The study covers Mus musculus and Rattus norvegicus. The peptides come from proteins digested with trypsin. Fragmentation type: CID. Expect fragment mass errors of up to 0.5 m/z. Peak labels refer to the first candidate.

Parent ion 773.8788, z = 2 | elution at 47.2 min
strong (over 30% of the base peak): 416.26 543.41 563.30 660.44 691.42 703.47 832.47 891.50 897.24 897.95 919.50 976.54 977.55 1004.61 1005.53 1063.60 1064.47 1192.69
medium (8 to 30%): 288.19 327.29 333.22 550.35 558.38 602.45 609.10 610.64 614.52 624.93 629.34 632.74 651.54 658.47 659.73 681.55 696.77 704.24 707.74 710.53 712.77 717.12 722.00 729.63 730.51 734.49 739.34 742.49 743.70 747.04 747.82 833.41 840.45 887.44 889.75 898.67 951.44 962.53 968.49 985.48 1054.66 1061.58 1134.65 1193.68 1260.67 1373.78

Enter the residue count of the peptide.
15 residues.

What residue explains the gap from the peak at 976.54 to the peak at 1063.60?
Observed difference: 87.06. Matching residue: serine (S). Residue mass: 87.03.

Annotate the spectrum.
333.22 [y3], 543.41 [y5], 658.47 [y6], 832.47 [y7], 919.50 [y8], 976.54 [y9], 1063.60 [y10], 1192.69 [y11], 1004.61 [b10], 327.29 [a4], 833.41 [y7 iso1], 977.55 [y9 iso1], 1064.47 [y10 iso1], 1193.68 [y11 iso1]

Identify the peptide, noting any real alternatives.
LGIAESGSC(+71.04)DPLGTR
Posterior probability: 90%
Runners-up: none

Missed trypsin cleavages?
The peptide contains none.

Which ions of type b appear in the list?
b10.